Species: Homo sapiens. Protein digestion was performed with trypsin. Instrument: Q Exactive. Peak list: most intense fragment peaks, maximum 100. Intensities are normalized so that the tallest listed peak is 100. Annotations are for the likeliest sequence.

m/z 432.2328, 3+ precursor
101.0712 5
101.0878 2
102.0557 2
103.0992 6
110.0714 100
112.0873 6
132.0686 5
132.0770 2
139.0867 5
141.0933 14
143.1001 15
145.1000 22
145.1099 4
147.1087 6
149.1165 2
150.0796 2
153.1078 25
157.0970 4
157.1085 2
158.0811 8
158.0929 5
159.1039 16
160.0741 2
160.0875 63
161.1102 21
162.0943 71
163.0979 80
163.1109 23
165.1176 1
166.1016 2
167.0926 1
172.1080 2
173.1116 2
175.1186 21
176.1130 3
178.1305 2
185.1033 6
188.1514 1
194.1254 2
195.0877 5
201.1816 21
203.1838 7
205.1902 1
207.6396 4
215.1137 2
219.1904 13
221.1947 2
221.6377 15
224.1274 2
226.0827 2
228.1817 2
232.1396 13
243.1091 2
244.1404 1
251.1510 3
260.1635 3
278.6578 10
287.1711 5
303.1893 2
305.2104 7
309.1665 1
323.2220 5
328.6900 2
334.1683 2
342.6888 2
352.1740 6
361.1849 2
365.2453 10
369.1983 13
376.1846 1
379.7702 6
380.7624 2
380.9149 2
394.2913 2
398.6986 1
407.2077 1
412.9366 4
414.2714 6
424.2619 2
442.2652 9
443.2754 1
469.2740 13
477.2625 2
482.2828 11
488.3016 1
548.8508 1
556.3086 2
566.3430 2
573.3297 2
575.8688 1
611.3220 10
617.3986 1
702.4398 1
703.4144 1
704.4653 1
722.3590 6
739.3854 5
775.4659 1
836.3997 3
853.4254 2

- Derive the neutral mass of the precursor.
  The value is 1293.677 Da, the product of (m/z − 1.00728) and 3.

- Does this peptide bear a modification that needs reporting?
  Yes, specifically an iTRAQ 8-plex tag on the N-terminus.

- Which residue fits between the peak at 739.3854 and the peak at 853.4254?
  The residue matching the gap of 114.0400 is asparagine (N), residue mass 114.0429.

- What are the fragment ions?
  - 101.0712: imm Q
- 102.0557: imm E
- 110.0714: imm H
- 112.0873: imm R-NH3
- 157.1085: y1-H2O
- 158.0929: y1-NH3
- 175.1186: y1
- 185.1033: y3++
- 215.1137: y2-NH3
- 221.6377: b1++
- 232.1396: y2
- 278.6578: b2++
- 305.2104: whole tag
- 342.6888: b3++
- 352.1740: y3-NH3
- 361.1849: y6-H2O++
- 369.1983: y3
- 398.6986: b4-NH3++
- 407.2077: b4++
- 414.2714: a1
- 442.2652: b1
- 482.2828: y4
- 556.3086: b2
- 611.3220: y5
- 722.3590: y6-NH3
- 739.3854: y6
- 836.3997: y7-NH3
- 853.4254: y7

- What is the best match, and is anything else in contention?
  1) (itraq8)-HNQELHGR 99%

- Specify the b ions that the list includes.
  b1, b2, b3 and b4.

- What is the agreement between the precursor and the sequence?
  Calculation gives m/z 432.2354, hence an error of -6.1 ppm.

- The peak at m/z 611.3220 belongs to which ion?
  m/z 611.3220 is assigned as y5, that is, the last 5 residues (ELHGR), charge 1+.

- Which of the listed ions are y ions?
  y1, y2, y3, y4, y5, y6 and y7.